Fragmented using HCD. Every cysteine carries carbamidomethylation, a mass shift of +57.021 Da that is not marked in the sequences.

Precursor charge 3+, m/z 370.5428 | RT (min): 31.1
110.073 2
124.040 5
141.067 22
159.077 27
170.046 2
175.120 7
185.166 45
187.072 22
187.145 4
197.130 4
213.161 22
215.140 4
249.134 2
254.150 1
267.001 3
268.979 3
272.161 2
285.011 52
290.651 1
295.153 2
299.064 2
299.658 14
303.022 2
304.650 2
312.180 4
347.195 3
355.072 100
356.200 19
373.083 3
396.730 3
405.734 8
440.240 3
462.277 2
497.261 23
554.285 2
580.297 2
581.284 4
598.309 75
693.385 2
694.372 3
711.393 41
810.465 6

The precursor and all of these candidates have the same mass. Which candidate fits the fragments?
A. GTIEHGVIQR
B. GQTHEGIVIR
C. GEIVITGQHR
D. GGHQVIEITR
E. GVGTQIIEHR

C - GEIVITGQHR.

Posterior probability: 0.99
Fragment assignments: 175.120 -> y1, 312.180 -> y2, 440.240 -> y3, 497.261 -> y4, 249.134 -> y4++, 598.309 -> y5, 299.658 -> y5++, 711.393 -> y6, 356.200 -> y6++, 810.465 -> y7, 405.734 -> y7++, 462.277 -> y8++, 187.072 -> b2, 295.153 -> y2-NH3, 580.297 -> y5-H2O, 581.284 -> y5-NH3, 290.651 -> y5-H2O++, 693.385 -> y6-H2O, 694.372 -> y6-NH3, 347.195 -> y6-H2O++, 396.730 -> y7-H2O++, 159.077 -> a2, 272.161 -> a3, 185.166 -> internal IV-CO, 187.145 -> internal IT-CO, 197.130 -> internal IT-H2O, 213.161 -> internal IV, 215.140 -> internal IT, 110.073 -> immonium H